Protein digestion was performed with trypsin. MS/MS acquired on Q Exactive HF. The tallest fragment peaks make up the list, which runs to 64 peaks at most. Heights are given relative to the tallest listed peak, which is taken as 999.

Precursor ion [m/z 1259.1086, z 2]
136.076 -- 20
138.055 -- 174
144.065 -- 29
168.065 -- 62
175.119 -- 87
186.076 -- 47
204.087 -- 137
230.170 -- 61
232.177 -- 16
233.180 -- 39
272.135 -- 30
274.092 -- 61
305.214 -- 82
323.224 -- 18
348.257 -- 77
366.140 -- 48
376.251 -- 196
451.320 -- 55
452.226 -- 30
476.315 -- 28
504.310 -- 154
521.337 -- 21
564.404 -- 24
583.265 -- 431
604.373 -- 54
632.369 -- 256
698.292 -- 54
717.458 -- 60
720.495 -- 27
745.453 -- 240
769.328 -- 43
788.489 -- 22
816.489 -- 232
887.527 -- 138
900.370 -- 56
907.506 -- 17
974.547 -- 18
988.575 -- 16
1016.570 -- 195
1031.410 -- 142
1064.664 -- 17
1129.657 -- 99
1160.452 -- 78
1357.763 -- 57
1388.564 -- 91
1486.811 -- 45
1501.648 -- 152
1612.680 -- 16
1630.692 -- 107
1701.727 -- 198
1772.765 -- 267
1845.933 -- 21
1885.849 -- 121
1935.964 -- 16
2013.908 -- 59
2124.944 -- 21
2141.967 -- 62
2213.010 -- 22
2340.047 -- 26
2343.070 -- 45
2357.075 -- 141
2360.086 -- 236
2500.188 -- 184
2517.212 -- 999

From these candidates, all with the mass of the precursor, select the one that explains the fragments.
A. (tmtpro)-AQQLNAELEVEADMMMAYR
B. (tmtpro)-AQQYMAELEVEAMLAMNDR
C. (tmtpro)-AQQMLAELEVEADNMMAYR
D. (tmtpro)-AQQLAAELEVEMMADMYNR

Candidate D.

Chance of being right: 99%
Peaks accounted for:
- 2517.212: p
- 583.265: y4
- 1772.765: y15
- 632.369: b3
- 745.453: b4
- 816.489: b5
- 1701.727: y14
- 376.251: b1
- 1016.570: b7
- 504.310: b2
- 1501.648: y12
- 1031.410: y8
- 887.527: b6
- 1885.849: y16
- 1630.692: y13
- 1129.657: b8
- 1388.564: y11
- 175.119: y1
- 305.214: cleaved tag
- 1160.452: y9
- 348.257: a1
- 2141.967: y18
- 717.458: a4
- 2013.908: y17
- 1357.763: b10
- 900.370: y7
- 604.373: a3
- 698.292: y5
- 1486.811: b11
- 769.328: y6
- 272.135: y2-NH3
- 452.226: y3
- 476.315: a2
- 788.489: a5
- 2124.944: y18-NH3
- 136.076: imm. Y
- 1612.680: y13-H2O
- 988.575: a7